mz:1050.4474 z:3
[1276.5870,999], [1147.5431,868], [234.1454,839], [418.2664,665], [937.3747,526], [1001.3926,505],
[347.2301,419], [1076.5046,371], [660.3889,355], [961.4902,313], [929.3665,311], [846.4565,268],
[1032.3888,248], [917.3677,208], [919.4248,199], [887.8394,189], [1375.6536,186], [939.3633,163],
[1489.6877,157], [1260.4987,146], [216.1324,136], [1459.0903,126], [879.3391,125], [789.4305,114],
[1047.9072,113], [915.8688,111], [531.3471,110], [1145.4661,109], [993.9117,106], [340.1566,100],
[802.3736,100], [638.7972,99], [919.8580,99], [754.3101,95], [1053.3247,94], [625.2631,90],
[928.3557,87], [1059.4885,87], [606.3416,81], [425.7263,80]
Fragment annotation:
mz,ion
1276.5870,y12
1147.5431,y11
234.1454,y2
418.2664,y4
937.3747,b17 2+
347.2301,y3
1076.5046,y10
660.3889,y6
961.4902,y9
846.4565,y8
1032.3888,b9
917.3677,b8
887.8394,b16 2+
1375.6536,y13
1489.6877,y14
1260.4987,b11
216.1324,y2-H2O
879.3391,b16-NH3 2+
789.4305,y7
531.3471,y5
1145.4661,b10
993.9117,y19-H2O 2+
802.3736,y15 2+
638.7972,y12 2+
754.3101,b7
625.2631,b6
928.3557,b17-H2O 2+
1059.4885,y20 2+
Candidate sequences: {"GLSDHDEYDLDGDNNNVEADDGEELAISK": "very strong, 99%"}
Modified residues: none | Mass error: -0.8 ppm | Bond coverage: 20 of 28 | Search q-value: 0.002 | Cleavage: one end was not made by the enzyme | Order taken from the database: G1-D6, G12-N14, S28-K29

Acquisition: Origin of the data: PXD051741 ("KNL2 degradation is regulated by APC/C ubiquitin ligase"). The sample was sourced from Arabidopsis thaliana. Conditions of this sample: extract: IgG bead affinity purification, in-gel tryptic digest. Digestion of the proteins employed trypsin. The instrument in this experiment was maXis.